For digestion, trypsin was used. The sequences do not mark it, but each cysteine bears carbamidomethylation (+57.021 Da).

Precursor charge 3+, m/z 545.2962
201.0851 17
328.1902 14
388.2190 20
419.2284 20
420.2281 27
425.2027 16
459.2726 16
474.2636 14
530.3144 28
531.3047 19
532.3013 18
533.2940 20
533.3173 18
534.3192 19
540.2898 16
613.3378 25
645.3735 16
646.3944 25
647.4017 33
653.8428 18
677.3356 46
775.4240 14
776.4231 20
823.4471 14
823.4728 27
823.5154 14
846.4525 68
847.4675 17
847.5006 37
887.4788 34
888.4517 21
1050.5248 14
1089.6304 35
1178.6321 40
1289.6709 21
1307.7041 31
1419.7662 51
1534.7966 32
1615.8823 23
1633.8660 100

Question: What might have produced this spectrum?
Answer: VDIQKYPLM(ox)AAVNR
Certainty: confident
Other contenders: none found

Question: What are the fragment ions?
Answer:
m/z 1633.8660: prec
m/z 1419.7662: y12
m/z 677.3356: y6
m/z 1178.6321: y10
m/z 887.4788: y8
m/z 1534.7966: y13
m/z 530.3144: y5
m/z 823.4728: y8-64
m/z 613.3378: y6-64
m/z 1289.6709: y11-17
m/z 653.8428: y11(2+)
m/z 459.2726: y4
m/z 328.1902: b3
m/z 1050.5248: y9

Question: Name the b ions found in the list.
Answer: b3.

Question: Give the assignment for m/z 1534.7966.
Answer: The ion at m/z 1534.7966 is y13, corresponding to the last 13 residues (DIQKYPLMAAVNR), charge 1+.

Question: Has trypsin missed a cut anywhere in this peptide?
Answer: No cut occurred after K5, so the count is 1.

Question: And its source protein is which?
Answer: Leucine aminopeptidase (A0A345G0S4), residues 222 to 235 (shared; other genes: 2).